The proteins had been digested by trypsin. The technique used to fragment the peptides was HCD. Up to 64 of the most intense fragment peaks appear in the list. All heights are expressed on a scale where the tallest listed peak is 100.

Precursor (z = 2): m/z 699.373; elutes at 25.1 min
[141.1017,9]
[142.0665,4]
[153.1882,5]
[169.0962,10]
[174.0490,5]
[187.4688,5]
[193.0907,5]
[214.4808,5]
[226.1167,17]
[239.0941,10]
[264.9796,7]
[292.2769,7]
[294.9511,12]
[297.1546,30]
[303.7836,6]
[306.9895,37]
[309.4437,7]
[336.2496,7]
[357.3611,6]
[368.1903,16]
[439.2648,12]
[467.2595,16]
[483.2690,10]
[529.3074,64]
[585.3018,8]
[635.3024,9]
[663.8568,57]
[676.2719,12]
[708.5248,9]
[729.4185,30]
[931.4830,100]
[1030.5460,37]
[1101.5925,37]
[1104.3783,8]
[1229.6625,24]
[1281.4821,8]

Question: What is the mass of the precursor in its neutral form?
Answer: In daltons, 1396.731, from (m/z − 1.00728) × 2.

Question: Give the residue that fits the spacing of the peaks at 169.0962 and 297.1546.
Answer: Gap of 128.0584 observed, consistent with residue mass 128.0586 for glutamine (Q).

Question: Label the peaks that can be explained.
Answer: y(4) (529.3074); y(6) (729.4185); y(8) (931.4830); y(9) (1030.5460); y(10) (1101.5925); y(11) (1229.6625); y(12)^2 (663.8568); b(2) (169.0962); b(3) (297.1546); b(4) (368.1903); b(5) (467.2595); a(2) (141.1017); a(5) (439.2648); int(PQ) (226.1167)

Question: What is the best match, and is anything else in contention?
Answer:
  APQAVSDTVPERK, 0.99

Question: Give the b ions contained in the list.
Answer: b2, b3, b4 and b5.